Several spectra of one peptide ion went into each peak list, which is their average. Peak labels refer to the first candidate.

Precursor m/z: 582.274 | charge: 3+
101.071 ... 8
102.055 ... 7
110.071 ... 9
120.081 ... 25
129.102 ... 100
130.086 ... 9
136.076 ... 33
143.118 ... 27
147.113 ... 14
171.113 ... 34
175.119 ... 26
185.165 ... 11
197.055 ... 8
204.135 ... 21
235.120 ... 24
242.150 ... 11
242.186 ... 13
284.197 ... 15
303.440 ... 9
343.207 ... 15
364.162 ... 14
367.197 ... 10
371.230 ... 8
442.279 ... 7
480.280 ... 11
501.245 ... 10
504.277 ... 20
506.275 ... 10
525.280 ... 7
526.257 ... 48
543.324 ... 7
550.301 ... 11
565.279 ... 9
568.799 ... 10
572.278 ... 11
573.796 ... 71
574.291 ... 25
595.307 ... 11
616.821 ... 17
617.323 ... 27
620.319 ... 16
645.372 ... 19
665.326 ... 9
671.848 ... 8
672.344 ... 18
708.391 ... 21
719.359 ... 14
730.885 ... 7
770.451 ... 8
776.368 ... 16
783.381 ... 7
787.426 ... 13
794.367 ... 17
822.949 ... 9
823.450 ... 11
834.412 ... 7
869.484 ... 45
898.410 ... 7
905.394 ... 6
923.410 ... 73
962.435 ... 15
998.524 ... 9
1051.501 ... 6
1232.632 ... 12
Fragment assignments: y1 = 175.119; y4 = 506.275; y5 = 620.319; y6 = 783.381; y7 = 898.410; b6 = 572.278; b7 = 719.359; b8 = 776.368; b10 = 962.435; y4-CH4SO = 442.279; y7-CH4SO = 834.412; Imm-E = 102.055; Imm-F = 120.081; Imm-Y = 136.076
Leading candidate: AREASGFGADYNAM(ox)IR
Match confidence: confident
Mods: oxidation on M14
Molecular formula: C73H113N23O25S
Theoretical neutral mass: 1743.7999 Da
Species: Escherichia coli
Order not fixed by the main ion series: A1-G6, A13-I15

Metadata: Sample organism: Escherichia coli. How were the ions fragmented? By HCD.